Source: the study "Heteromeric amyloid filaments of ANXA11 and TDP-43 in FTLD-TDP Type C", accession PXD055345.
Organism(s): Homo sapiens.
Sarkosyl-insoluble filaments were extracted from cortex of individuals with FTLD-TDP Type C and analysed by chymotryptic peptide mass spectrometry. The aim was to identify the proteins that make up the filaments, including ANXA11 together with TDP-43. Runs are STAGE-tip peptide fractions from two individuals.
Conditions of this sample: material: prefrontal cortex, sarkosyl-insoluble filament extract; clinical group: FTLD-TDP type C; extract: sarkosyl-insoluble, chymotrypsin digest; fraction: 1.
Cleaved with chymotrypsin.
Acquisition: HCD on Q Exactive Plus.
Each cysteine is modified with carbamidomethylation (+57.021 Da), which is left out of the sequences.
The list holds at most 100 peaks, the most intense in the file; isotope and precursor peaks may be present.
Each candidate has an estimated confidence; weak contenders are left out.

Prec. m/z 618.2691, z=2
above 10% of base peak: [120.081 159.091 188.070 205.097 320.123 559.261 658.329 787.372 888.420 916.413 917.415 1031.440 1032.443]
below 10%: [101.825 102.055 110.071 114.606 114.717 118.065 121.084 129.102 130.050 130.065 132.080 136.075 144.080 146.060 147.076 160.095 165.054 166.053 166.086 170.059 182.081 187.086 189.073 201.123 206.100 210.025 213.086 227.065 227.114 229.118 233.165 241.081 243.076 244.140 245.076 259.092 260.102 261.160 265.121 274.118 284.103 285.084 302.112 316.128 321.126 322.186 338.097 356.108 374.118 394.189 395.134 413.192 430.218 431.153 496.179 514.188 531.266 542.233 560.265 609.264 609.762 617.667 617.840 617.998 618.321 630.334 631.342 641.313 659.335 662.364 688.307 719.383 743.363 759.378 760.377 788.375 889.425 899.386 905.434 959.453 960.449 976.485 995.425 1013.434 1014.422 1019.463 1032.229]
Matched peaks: 102.055 [imm. E] | 159.091 [imm. W] | 160.095 [imm. W M+1] | 187.086 [y(1)-H2O] | 201.123 [int EV-CO] | 205.097 [y(1)] | 206.100 [y(1) M+1] | 227.065 [int ED-H2O] | 227.114 [b(2)-NH3] | 229.118 [int EV] | 241.081 [int EE-H2O] | 244.140 [b(2)] | 245.076 [int ED] | 259.092 [int EE] | 302.112 [y(2)-H2O] | 316.128 [int WE] | 320.123 [y(2)] | 321.126 [y(2) M+1] | 356.108 [int EED-H2O] | 374.118 [int EED] | 394.189 [b(6)²⁺] | 413.192 [b(3)-NH3] | 430.218 [b(3)] | 431.153 [y(3)-H2O] | 531.266 [a(4)] | 542.233 [b(4)-NH3] | 559.261 [b(4)] | 560.265 [b(4) M+1] | 609.264 [precursor-H2O²⁺] | 609.762 [precursor-H2O²⁺ M+1] | 630.334 [a(5)] | 631.342 [a(5) M+1] | 658.329 [b(5)] | 659.335 [b(5) M+1] | 759.378 [a(6)] | 760.377 [a(6) M+1] | 787.372 [b(6)] | 788.375 [b(6) M+1] | 888.420 [a(7)] | 889.425 [a(7) M+1] | 899.386 [b(7)-NH3] | 916.413 [b(7)] | 917.415 [b(7) M+1] | 1013.434 [b(8)-H2O] | 1014.422 [b(8)-NH3] | 1031.440 [b(8)] | 1032.443 [b(8) M+1]
What it could be:
#1 SRWEVEEDW (0.99)
Mods: none | Molecular formula: C55H74N14O19 | Monoisotopic mass: 1234.5255 Da | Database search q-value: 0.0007